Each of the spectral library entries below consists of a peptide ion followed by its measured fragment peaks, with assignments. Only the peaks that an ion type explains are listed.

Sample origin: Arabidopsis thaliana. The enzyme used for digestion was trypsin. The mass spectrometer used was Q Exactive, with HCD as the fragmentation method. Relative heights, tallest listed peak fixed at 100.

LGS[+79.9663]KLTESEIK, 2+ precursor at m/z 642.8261
147.113;8 y1
260.197;8 y2
368.229;2 b4-H3PO4
474.274;1 y8²⁺
476.272;3 y4
481.313;2 b5-H3PO4
508.784;14 y9-H3PO4²⁺
537.295;9 y10-H3PO4²⁺
593.837;100 prec-H3PO4²⁺
605.313;2 y5
633.822;2 prec-H2O²⁺
706.362;8 y6
711.404;1 b7-H3PO4
819.445;9 y7
927.477;7 b9-H3PO4
947.542;1 y8
1025.457;1 b9
1040.564;2 b10-H3PO4
1073.585;1 y10-H3PO4
1138.541;1 b10
Posterior probability: 0.99

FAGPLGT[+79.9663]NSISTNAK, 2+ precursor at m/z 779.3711
155.082;25 int GP
191.118;21 a2
201.124;56 y2-NH3
218.150;14 y2
219.113;18 b2
268.166;16 int GPL
276.134;13 b3
332.193;14 y3
433.241;17 y4
458.277;15 a5
486.272;16 b5
520.273;51 y5
543.292;13 b6
592.818;39 y12-H3PO4²⁺
621.329;85 y13-H3PO4²⁺
626.329;9 b7-H3PO4
633.353;15 y6
641.805;71 y12²⁺
656.844;14 y14-H3PO4²⁺
670.317;100 y13²⁺
705.836;14 y14²⁺
720.390;24 y7
730.388;89 prec-H3PO4²⁺
770.862;20 prec-NH3²⁺
834.432;28 y8
917.471;27 y9-H3PO4
974.491;69 y10-H3PO4
1072.467;34 y10
1087.578;14 y11-H3PO4
1185.542;10 y11
1241.650;12 y13-H3PO4
1339.619;11 y13
Posterior probability: 0.99

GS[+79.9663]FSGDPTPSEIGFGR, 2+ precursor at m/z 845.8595
171.113;2 int IG
175.119;2 y1
199.108;2 int PT
232.140;5 y2
274.118;10 b3-H3PO4
361.151;8 b4-H3PO4
379.209;2 y3
407.156;1 int FSGD
418.172;4 b5-H3PO4
431.724;3 y8²⁺
436.230;15 y4
530.775;6 y10²⁺
533.199;51 b6-H3PO4
549.314;7 y5
588.289;1 y11²⁺
630.252;1 b7-H3PO4
631.175;3 b6
660.312;1 y13²⁺
678.357;2 y6
731.299;17 b8-H3PO4
733.847;2 y14²⁺
765.391;3 y7
796.870;38 prec-H3PO4²⁺
829.276;4 b8
836.854;1 prec-H2O²⁺
862.442;48 y8
963.489;5 y9
1042.531;5 y10-H2O
1044.422;2 b11-H3PO4
1060.542;100 y10
1157.512;4 b12-H3PO4
1175.569;7 y11
1232.590;11 y12
1319.623;8 y13
1361.604;1 b14-H3PO4
Posterior probability: 0.99